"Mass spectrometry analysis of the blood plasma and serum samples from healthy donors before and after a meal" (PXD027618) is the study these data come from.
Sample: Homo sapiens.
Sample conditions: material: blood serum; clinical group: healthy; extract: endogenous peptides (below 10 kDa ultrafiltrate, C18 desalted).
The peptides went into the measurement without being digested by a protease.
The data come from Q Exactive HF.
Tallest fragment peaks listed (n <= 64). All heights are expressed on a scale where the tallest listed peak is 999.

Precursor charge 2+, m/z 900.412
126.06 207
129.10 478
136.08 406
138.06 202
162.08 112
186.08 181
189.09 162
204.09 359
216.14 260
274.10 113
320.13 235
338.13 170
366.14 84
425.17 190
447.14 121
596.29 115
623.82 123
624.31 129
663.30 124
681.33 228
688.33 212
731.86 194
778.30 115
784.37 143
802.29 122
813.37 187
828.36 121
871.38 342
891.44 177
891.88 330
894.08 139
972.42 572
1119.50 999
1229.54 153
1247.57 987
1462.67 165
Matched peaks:
596.29 → y5
784.37 → y7 +ST
871.38 → y8 +S
972.42 → y9 +T
1119.50 → y10 +F
1247.57 → y11 +Q
688.33 → y12²⁺ +K
1462.67 → y13 +S
731.86 → y13²⁺
813.37 → y14²⁺ +Y
338.13 → b3 +SSY
425.17 → b4 +S
681.33 → b6 +KQ
1229.54 → y11-H2O
320.13 → b3-H2O
663.30 → b6-H2O
891.88 → precursor-NH3²⁺
189.09 → internal TS
216.14 → internal SK
136.08 → Y immonium
Possible peptides:
- SSYSKQFTSSTSYNRG | high, 99%
Elemental formula: C76H114N22O29; Matched intensity: 69%; Backbone bonds with an ion: 9 of 15; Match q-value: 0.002; Source protein: Fibrinogen alpha chain (FGA, P02671); Location: 577-592; Order taken from the database: S10-T11, S12-G16